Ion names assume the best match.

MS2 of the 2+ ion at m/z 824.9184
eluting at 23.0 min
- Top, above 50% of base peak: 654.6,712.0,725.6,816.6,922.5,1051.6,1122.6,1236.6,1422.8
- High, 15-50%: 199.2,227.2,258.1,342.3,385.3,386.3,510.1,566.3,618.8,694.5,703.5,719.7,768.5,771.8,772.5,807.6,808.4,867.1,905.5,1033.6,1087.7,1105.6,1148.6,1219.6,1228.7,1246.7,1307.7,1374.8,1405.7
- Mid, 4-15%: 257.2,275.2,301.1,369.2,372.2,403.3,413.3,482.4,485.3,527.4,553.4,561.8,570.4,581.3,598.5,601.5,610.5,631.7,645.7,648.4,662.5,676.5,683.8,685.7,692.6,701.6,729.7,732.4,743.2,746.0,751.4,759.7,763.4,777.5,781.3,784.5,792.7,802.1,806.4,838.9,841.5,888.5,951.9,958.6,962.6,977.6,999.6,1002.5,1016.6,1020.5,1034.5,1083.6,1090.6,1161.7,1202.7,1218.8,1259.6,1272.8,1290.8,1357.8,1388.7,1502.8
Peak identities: 275.2 is y2, 403.3 is y3, 566.3 is y4, 694.5 is y5, 808.4 is y6, 922.5 is y7, 1051.6 is y8, 1122.6 is y9, 561.8 is y9²⁺, 1236.6 is y10, 618.8 is y10²⁺, 1307.7 is y11, 654.6 is y11²⁺, 1422.8 is y12, 712.0 is y12²⁺, 768.5 is y13²⁺, 227.2 is b2, 342.3 is b3, 413.3 is b4, 527.4 is b5, 598.5 is b6, 841.5 is b8, 1083.6 is b10, 1246.7 is b11, 1374.8 is b12, 1502.8 is b13, 257.2 is y2-H2O, 676.5 is y5-H2O, 905.5 is y7-NH3, 1105.6 is y9-NH3, 1219.6 is y10-NH3, 1405.7 is y12-NH3, 581.3 is b6-NH3, 1228.7 is b11-H2O, 1357.8 is b12-NH3, 199.2 is a2, 570.4 is a6, 385.3 is a4 or y3-H2O
Possible peptides:
1) LLDANAENNKYQQK	very high
Mods: none
Theoretical neutral mass: 1647.8216 Da
Share of listed intensity explained: 58%
Cleavages seen: 13 of 13
Precursor neutral mass: 1647.822 Da

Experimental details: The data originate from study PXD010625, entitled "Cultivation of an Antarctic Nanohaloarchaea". Conditions of this sample: run type: fraction series; organism: Candidatus Nanohaloarchaeum antarcticus with Halorubrum lacusprofundi (enrichment co-culture); material: cells (whole cell protein extract); extract: SDS-PAGE gel slice, in-gel trypsin digest; fraction: gel slice 52-95 kDa. Proteolysis was carried out with trypsin. Acquisition was done on Orbitrap Fusion Lumos. Fragment tolerance: 0.5 m/z.